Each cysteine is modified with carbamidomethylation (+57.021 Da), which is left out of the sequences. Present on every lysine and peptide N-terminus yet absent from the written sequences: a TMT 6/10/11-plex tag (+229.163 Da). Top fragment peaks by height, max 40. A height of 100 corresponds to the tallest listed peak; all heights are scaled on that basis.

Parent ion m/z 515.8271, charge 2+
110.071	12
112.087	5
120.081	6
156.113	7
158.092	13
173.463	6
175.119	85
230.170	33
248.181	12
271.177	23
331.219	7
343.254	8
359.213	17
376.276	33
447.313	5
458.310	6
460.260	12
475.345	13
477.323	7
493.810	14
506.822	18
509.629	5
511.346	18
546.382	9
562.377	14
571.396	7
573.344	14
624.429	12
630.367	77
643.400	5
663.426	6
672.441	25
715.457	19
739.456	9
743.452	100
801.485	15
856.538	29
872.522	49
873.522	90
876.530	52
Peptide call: ETLGLLR - 99%
Chemical formula: C43[13C]4H84N11[15N]O13 | Theoretical neutral mass: 1029.6385 Da | Intensity explained: 55% | Precursor neutral mass: 1029.640 Da | Residues the ladder does not order: none
Assigned peaks: immonium R-NH3 at 112.09; y1-NH3 at 158.09; y1 at 175.12; cleaved tag at 230.17; y2-NH3 at 271.18; a1 at 331.22; b1 at 359.21; y4 at 458.31; b2 at 460.26; parent-H2O++ at 506.82; y5 at 571.40; b3 at 573.34; b4 at 630.37; y6 at 672.44; a5 at 715.46; b5 at 743.45; b6 at 856.54

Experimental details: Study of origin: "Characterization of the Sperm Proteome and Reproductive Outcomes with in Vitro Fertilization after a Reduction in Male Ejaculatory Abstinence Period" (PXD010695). The sample under study is from Homo sapiens. Sample conditions: material: sperm from semen; clinical group: normal. The enzyme used for digestion was trypsin. Data were collected with HCD fragmentation on Orbitrap Fusion.